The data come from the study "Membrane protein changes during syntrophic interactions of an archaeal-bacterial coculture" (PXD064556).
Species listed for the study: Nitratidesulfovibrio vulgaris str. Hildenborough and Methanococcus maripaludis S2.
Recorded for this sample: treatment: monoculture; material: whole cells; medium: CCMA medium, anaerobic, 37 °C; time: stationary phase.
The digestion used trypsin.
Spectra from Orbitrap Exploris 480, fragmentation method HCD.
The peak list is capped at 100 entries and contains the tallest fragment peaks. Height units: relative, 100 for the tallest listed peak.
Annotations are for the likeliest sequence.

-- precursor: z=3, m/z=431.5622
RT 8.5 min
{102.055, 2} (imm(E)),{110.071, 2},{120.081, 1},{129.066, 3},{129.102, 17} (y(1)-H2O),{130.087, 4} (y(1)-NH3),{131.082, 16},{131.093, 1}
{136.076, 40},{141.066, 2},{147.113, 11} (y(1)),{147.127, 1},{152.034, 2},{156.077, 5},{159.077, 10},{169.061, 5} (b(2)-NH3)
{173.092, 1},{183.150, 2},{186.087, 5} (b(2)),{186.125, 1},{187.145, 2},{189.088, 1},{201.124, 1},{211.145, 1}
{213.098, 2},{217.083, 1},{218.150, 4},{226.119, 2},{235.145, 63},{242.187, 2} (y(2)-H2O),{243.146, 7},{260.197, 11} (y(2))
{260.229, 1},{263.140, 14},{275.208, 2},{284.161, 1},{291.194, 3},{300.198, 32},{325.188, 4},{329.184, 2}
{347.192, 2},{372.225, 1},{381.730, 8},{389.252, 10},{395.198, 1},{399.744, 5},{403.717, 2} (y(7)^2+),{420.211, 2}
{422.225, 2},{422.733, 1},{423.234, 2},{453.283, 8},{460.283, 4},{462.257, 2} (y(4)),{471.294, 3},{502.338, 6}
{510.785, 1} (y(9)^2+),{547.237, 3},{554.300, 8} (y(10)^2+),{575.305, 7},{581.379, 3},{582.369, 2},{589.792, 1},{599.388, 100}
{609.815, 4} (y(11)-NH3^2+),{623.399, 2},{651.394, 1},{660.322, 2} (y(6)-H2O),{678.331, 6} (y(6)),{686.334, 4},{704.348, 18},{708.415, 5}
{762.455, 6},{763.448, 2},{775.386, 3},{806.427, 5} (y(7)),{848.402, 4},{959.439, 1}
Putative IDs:
1. GQSTIKSESDIK: 90%
Molecular formula: C53H93N15O22 | Theoretical neutral mass: 1291.6620 Da | Share of listed intensity explained: 16% | Cleavages seen: 7 of 11 | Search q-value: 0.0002 | Protein: Formate-dependent phosphoribosylglycinamide formyltransferase (purT, Q6M0Z5) | Residues: 162-173